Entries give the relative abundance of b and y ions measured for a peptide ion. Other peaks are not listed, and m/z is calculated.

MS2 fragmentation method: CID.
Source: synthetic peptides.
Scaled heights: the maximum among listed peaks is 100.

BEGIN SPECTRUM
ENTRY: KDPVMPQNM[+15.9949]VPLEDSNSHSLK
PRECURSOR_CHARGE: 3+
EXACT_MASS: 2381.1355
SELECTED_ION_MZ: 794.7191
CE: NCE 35
      peak        m/z     I(rel) Annotation
-------------------------------------------
         1     244.13          1         b2
         2     260.20          1         y2
         3     286.15          1       b5^2
         4     286.16          1       y5^2
         5     341.18          1         b3
         6     343.19          1       y6^2
         7     347.23          1         y3
         8     440.25          2         b4
         9     444.21          7       y8^2
        10     484.29          1         y4
        11     508.74          2       y9^2
        12     529.24          3       b9^2
        13     565.28          1      y10^2
        14     571.29          5         b5
        15     571.32          5         y5
        16     578.78          2      b10^2
        17     613.80         10      y11^2
        18     627.30          1      b11^2
        19     663.34          2      y12^2
        20     668.34          2         b6
        21     683.85          2      b12^2
        22     685.36          4         y6
        23     736.86          2      y13^2
        24     748.37          1      b13^2
        25     772.39          6         y7
        26     796.40          1         b7
        27     849.40          1      b15^2
        28     857.91          7      y15^2
        29     887.42          3         y8
        30     906.42         17      b16^2
        31     906.43         17      y16^2
        32     910.45          1         b8
        33     971.95        100      y17^2
        34    1016.46          3         y9
        35    1018.46          2      b18^2
        36    1021.49          1      y18^2
        37    1057.48          1         b9
        38    1061.98          1      b19^2
        39    1070.01          9      y19^2
        40    1118.52          4      b20^2
        41    1127.53          5      y20^2
        42    1129.55          1        y10
        43    1156.55          5        b10
        44    1226.60         12        y11
        45    1253.60          1        b11
        46    1325.67          1        y12
        47    1366.69          1        b12
        48    1472.70          1        y13
        49    1610.76          1        b14
        50    1811.83          1        b16
        51    1811.86          1        y16
END SPECTRUM

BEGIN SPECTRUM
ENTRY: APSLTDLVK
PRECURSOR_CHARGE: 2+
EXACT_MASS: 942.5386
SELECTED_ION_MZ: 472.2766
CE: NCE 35
      peak        m/z     I(rel) Annotation
-------------------------------------------
         1     147.11          1         y1
         2     169.10         10         b2
         3     246.18          1         y2
         4     256.13          3         b3
         5     288.17          1       y5^2
         6     344.72          1       y6^2
         7     359.27          5         y3
         8     369.21          3         b4
         9     388.23          4       y7^2
        10     436.76        100       y8^2
        11     575.34         21         y5
        12     585.29          3         b6
        13     688.42          8         y6
        14     698.37          1         b7
        15     775.46         47         y7
        16     797.44          4         b8
        17     872.51          2         y8
END SPECTRUM

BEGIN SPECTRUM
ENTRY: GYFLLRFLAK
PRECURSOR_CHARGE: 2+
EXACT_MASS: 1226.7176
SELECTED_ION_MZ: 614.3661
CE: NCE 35
      peak        m/z     I(rel) Annotation
-------------------------------------------
         1     218.15         19         y2
         2     221.09          8         b2
         3     331.23          5         y3
         4     368.16         30         b3
         5     374.25          1       y6^2
         6     375.72          1       b6^2
         7     430.79         12       y7^2
         8     449.25          2       b7^2
         9     478.30         16         y4
        10     481.24         10         b4
        11     504.32         65       y8^2
        12     541.31          3       b9^2
        13     585.86          8       y9^2
        14     594.33          4         b5
        15     634.40         30         y5
        16     747.49         54         y6
        17     750.43         25         b6
        18     860.57         38         y7
        19     897.50         21         b7
        20    1007.64         24         y8
        21    1010.58         83         b8
        22    1081.62        100         b9
        23    1170.70          1         y9
END SPECTRUM

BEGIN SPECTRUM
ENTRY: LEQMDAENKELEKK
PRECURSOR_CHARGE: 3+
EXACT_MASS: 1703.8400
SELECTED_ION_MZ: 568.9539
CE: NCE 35
      peak        m/z     I(rel) Annotation
-------------------------------------------
         1     243.13         11         b2
         2     259.17          1       y4^2
         3     275.21          3         y2
         4     371.19          4         b3
         5     387.74          1       y6^2
         6     404.25          1         y3
         7     444.76          2       y7^2
         8     502.23          1         b4
         9     509.28          1       y8^2
        10     517.33          1         y4
        11     530.24          1       b9^2
        12     544.80          6       y9^2
        13     594.76          1      b10^2
        14     602.31          8      y10^2
        15     617.26          2         b5
        16     646.38          1         y5
        17     651.31          1      b11^2
        18     667.83         23      y11^2
        19     688.30          1         b6
        20     715.83          5      b12^2
        21     731.86        100      y12^2
        22     774.47          1         y6
        23     779.87          1      b13^2
        24     796.39         22      y13^2
        25     817.34          1         b7
        26     888.51          1         y7
        27     931.38          1         b8
        28    1059.48          1         b9
        29    1088.59          1         y9
        30    1188.52          1        b10
        31    1203.62          1        y10
        32    1301.60          1        b11
        33    1334.66          1        y11
        34    1430.65          1        b12
END SPECTRUM

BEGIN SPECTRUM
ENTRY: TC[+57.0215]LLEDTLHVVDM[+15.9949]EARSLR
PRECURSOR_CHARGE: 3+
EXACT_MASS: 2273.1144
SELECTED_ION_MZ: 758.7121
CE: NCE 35
      peak        m/z     I(rel) Annotation
-------------------------------------------
         1     262.09          4         b2
         2     266.17          1       y4^2
         3     288.20          1         y2
         4     301.69          1       y5^2
         5     366.21          1       y6^2
         6     375.17          8         b3
         7     375.24          8         y3
         8     439.73          5       y7^2
         9     488.25          5         b4
        10     497.24          2       y8^2
        11     531.34          3         y4
        12     542.26          3       b9^2
        13     591.79          3      b10^2
        14     596.31         10      y10^2
        15     602.37          5         y5
        16     617.30          3         b5
        17     641.33          5      b11^2
        18     664.84         15      y11^2
        19     698.84         10      b12^2
        20     721.38         19      y12^2
        21     732.32         14         b6
        22     771.91          9      y13^2
        23     772.36          7      b13^2
        24     829.42         27      y14^2
        25     833.37          7         b7
        26     836.88          5      b14^2
        27     878.45         11         y7
        28     893.94         63      y15^2
        29     946.46          5         b8
        30     950.45         77      b16^2
        31     950.48         77      y16^2
        32     993.48          6         y8
        33    1007.03        100      y17^2
        34    1050.51          5      b18^2
        35    1083.51          3         b9
        36    1087.04          6      y18^2
        37    1092.55          1         y9
        38    1182.58          2        b10
        39    1191.61          6        y10
        40    1281.65          1        b11
        41    1328.67          1        y11
        42    1396.68          2        b12
END SPECTRUM

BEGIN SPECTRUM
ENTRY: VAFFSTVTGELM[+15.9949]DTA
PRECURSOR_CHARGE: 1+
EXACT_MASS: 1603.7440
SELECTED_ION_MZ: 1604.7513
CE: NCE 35
      peak        m/z     I(rel) Annotation
-------------------------------------------
         1     453.16          1         y4
         2     465.25          1         b4
         3     552.28          1         b5
         4     566.25          1         y5
         5     653.33          5         b6
         6     752.31         18         y7
         7     752.40         18         b7
         8     853.36         78         y8
         9     853.45         78         b8
        10     910.47          4         b9
        11     952.43         15         y9
        12    1039.51         43        b10
        13    1053.48         17        y10
        14    1140.51         20        y11
        15    1152.59         44        b11
        16    1287.58         14        y12
        17    1299.63         33        b12
        18    1414.66         44        b13
        19    1434.65         26        y13
        20    1505.68          1        y14
        21    1515.70        100        b14
END SPECTRUM

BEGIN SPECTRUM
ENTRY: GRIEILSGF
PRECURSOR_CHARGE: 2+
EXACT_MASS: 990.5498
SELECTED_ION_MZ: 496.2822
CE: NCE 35
      peak        m/z     I(rel) Annotation
-------------------------------------------
         1     166.09         39         y1
         2     214.13          1         b2
         3     223.11         37         y2
         4     285.17          1       b5^2
         5     310.14         55         y3
         6     327.21          1         b3
         7     341.72          1       b6^2
         8     385.23          2       b7^2
         9     413.74         13       b8^2
        10     423.22         33         y4
        11     456.26         10         b4
        12     536.31          8         y5
        13     569.34         37         b5
        14     665.35          1         y6
        15     682.42        100         b6
        16     769.46         61         b7
        17     778.43          1         y7
        18     826.48         50         b8
END SPECTRUM

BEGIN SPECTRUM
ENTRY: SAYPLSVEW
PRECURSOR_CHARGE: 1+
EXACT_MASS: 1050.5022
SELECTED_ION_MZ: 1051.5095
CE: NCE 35
      peak        m/z     I(rel) Annotation
-------------------------------------------
         1     322.14          1         b3
         2     334.14          1         y2
         3     419.19          2         b4
         4     433.21          1         y3
         5     520.24          3         y4
         6     532.28          8         b5
         7     619.31         17         b6
         8     633.32          1         y5
         9     718.38         40         b7
        10     730.38        100         y6
        11     847.42         44         b8
        12     893.44         31         y7
        13     964.48          1         y8
END SPECTRUM

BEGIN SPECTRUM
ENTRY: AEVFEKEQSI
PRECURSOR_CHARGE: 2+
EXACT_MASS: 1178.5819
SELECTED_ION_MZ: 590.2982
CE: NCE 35
      peak        m/z     I(rel) Annotation
-------------------------------------------
         1     201.09         36         b2
         2     219.13         31         y2
         3     300.16         38         b3
         4     347.19          4         y3
         5     352.68          1       b6^2
         6     367.19          1       y6^2
         7     417.21          1       b7^2
         8     440.72          4       y7^2
         9     447.22         20         b4
        10     476.24          5         y4
        11     481.23         19       b8^2
        12     490.26         66       y8^2
        13     524.75         85       b9^2
        14     554.78          4       y9^2
        15     576.27         29         b5
        16     604.33         42         y5
        17     704.36          8         b6
        18     733.37         49         y6
        19     833.40         16         b7
        20     880.44        100         y7
        21     961.46         73         b8
        22     979.51         49         y8
        23    1048.49         20         b9
        24    1108.55          1         y9
END SPECTRUM

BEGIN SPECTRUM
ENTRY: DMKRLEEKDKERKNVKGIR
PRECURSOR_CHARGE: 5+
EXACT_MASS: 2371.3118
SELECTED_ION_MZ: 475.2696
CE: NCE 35
      peak        m/z     I(rel) Annotation
-------------------------------------------
         1     144.61          1       y2^2
         2     158.44          2       y4^3
         3     173.12          1       y3^2
         4     175.12         13         y1
         5     188.09          1       b3^2
         6     191.47          1       y5^3
         7     215.46          2       b5^3
         8     229.48          3       y6^3
         9     237.16          5       y4^2
        10     247.07          4         b2
        11     258.47          3       b6^3
        12     266.14          2       b4^2
        13     272.18          2       y7^3
        14     286.70          5       y5^2
        15     288.20          5         y2
        16     301.48          1       b7^3
        17     322.68          1       b5^2
        18     324.21         14       y8^3
        19     344.18          5       b8^3
        20     345.22        100         y3
        21     367.23          7       y9^3
        22     375.17          1         b3
        23     382.53          3       b9^3
        24     387.20          8       b6^2
        25     407.77          9       y7^2
        26     448.27         10      y11^3
        27     451.72          7       b7^2
        28     468.24          2      b11^3
        29     473.32          1         y4
        30     485.82         18       y8^2
        31     490.97         15      y12^3
        32     515.77         24       b8^2
        33     520.27          9      b12^3
        34     533.98         24      y13^3
        35     550.34         39       y9^2
        36     562.97         22      b13^3
        37     572.39         17         y5
        38     577.00         10      y14^3
        39     600.98          6      b14^3
        40     614.39         15      y10^2
        41     637.33          3      b10^2
        42     644.35          4         b5
        43     666.72          1      y16^3
        44     671.90         11      y11^2
        45     676.71          6      b16^3
        46     686.43          4         y6
        47     701.85          3      b11^2
        48     709.42          5      y17^3
        49     733.41          1      b18^3
        50     753.10          1      y18^3
        51     773.40          9         b6
        52     779.90          1      b12^2
        53     800.47          1      y13^2
        54     814.53          2         y7
        55     900.97          3      b14^2
        56     902.44          4         b7
        57     921.53          1      y15^2
        58     950.51          1      b15^2
        59     970.63          1         y8
        60     999.58          1      y16^2
        61    1014.55          1      b16^2
        62    1030.54          1         b8
        63    1145.56          1         b9
        64    1402.70          1        b11
END SPECTRUM

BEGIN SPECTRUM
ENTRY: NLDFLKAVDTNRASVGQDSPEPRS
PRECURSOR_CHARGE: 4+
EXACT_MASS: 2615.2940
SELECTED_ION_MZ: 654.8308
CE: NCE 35
      peak        m/z     I(rel) Annotation
-------------------------------------------
         1     228.13          8         b2
         2     262.15          1         y2
         3     293.15         32       y5^2
         4     336.67          6       y6^2
         5     343.16          4         b3
         6     359.20         20         y3
         7     366.21          1       b6^2
         8     394.18          2       y7^2
         9     401.73          1       b7^2
        10     451.26          2       b8^2
        11     458.21          3       y8^2
        12     462.56          1      y13^3
        13     463.25          1      b12^3
        14     486.93          6      b13^3
        15     488.25          7         y4
        16     490.23          3         b4
        17     508.77          5       b9^2
        18     534.26          2      y15^3
        19     536.26          3      y10^2
        20     559.30          5      b10^2
        21     567.97          9      b16^3
        22     579.77         16      y11^2
        23     585.30        100         y5
        24     603.31          8         b5
        25     605.63          5      y17^3
        26     610.65         30      b17^3
        27     649.00          1      b18^3
        28     672.33         36         y6
        29     693.34          1      y13^2
        30     694.37          8      b12^2
        31     709.70          5      y20^3
        32     710.36          4      b20^3
        33     729.89          8      b13^2
        34     731.41          3         b6
        35     750.36          4      y14^2
        36     758.72          6      y21^3
        37     773.40         20      b14^2
        38     785.72         10      b22^3
        39     787.36         17         y7
        40     797.06         23      y22^3
        41     800.89          4      y15^2
        42     802.45         15         b7
        43     822.94         44      b15^2
        44     834.76          2      y23^3
        45     851.45         18      b16^2
        46     858.40          9      y16^2
        47     901.51          3         b8
        48     907.93          2      y17^2
        49     915.42         29         y8
        50     915.48         29      b17^2
        51     943.45          2      y18^2
        52     972.99         27      b18^2
        53    1007.50          9      y19^2
        54    1016.51         63      b19^2
        55    1016.54         63         b9
        56    1071.51          1        y10
        57    1117.59          1        b10
        58    1129.56          1      b21^2
        59    1137.58          1      y21^2
        60    1158.54          1        y11
        61    1229.58          1        y12
        62    1231.63          1        b11
        63    1385.68          1        y13
        64    1545.80          1        b14
        65    1701.89          1        b16
END SPECTRUM

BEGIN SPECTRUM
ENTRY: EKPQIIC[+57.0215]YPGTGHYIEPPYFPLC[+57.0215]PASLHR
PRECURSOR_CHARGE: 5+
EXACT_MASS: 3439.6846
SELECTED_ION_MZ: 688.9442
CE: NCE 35
      peak        m/z     I(rel) Annotation
-------------------------------------------
         1     195.12          1       y5^3
         2     213.13          1       y3^2
         3     227.47          1       y6^3
         4     242.13          1       b4^2
         5     258.14          1         b2
         6     292.17          1       y5^2
         7     312.18          1         y2
         8     318.50          1       y8^3
         9     340.70          1       y6^2
        10     350.86          2       y9^3
        11     355.20          1         b3
        12     355.22          1       b6^2
        13     399.88          3      y10^3
        14     420.71          3       y7^2
        15     425.26          1         y3
        16     435.23          2       b7^2
        17     454.23          1      y11^3
        18     483.26          1         b4
        19     486.58          4      y12^3
        20     494.58          1      b13^3
        21     512.29          2         y4
        22     516.76          8       b8^2
        23     518.93         13      y13^3
        24     525.78         30       y9^2
        25     548.93          1      b14^3
        26     565.29          1       b9^2
        27     596.34          5         b5
        28     599.31         17      y10^2
        29     599.64         17      y15^3
        30     629.64          1      b16^3
        31     644.32          6      b11^2
        32     661.99         10      b17^3
        33     672.83          3      b12^2
        34     680.38         26         y6
        35     680.85         26      y11^2
        36     699.68          1      y17^3
        37     709.42          2         b6
        38     718.69          2      y18^3
        39     729.37         17      y12^2
        40     741.36          2      b13^2
        41     752.37          3      y19^3
        42     771.38         13      y20^3
        43     777.90          6      y13^2
        44     797.72         13      b20^3
        45     803.73        100      y21^3
        46     822.90          2      b14^2
        47     830.07          1      b21^3
        48     840.41          2         y7
        49     842.42          6      y14^2
        50     858.09         17      y22^3
        51     867.77          1      b22^3
        52     869.45          3         b7
        53     879.44          2      b15^2
        54     911.43         22      y23^3
        55     943.96         19      b16^2
        56     949.12          4      y24^3
        57     953.46          1      b24^3
        58     953.50          1         y8
        59     980.49          1      y16^2
        60     986.82          1      y25^3
        61    1029.51          1      y26^3
        62    1032.52          6         b8
        63    1050.55          3         y9
        64    1104.55          1      y28^3
        65    1122.54          6      b19^2
        66    1129.57          1         b9
        67    1156.57          1      y20^2
        68    1196.08          2      b20^2
        69    1197.62          1        y10
        70    1205.09          1      y21^2
        71    1244.60          1      b21^2
        72    1287.64          1        b11
        73    1360.68          1        y11
        74    1381.16          1      b23^2
        75    1429.69          1      b24^2
        76    1683.83          1        y14
END SPECTRUM